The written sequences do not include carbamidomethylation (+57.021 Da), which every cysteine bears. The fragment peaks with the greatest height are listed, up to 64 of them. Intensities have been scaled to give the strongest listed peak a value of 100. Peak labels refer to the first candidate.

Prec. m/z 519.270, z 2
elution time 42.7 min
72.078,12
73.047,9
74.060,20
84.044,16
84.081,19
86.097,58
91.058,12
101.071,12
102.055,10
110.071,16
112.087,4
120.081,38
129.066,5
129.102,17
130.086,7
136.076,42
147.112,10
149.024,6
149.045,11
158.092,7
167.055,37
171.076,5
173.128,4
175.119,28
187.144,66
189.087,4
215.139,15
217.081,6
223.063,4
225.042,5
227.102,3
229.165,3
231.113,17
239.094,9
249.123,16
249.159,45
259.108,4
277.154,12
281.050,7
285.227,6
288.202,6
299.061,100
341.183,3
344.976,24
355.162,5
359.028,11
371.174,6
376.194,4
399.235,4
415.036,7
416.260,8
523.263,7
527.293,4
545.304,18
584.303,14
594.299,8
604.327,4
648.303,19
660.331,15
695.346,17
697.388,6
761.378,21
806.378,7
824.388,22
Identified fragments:
- 86.097: imm. L/I
- 249.159: a2+
- 136.076: imm. Y
- 761.378: y6+
- 84.081: imm. K-NH3
- 648.303: y5+
- 129.102: y1-H2O+
- 84.044: imm. E-H2O
- 584.303: y5-CH4SO+
- 277.154: b2+
- 101.071: imm. Q
- 147.112: y1+
- 102.055: imm. E
- 130.086: y1-NH3+
- 697.388: y6-CH4SO+
- 355.162: internal-PEQ
Interpretation: YILPEQM[Oxidation]K (strong)
Modifications: oxidation on M7
Intensity explained: 32%
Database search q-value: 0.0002
Observed mass: 1036.525 Da
Order not fixed by the main ion series: Y1-I2, P4-M7

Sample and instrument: Taxonomy: Schistosoma mansoni. The sample: material: male head; time: adult, 45 days after mouse infection; sex: male. Proteins were cut into peptides with trypsin.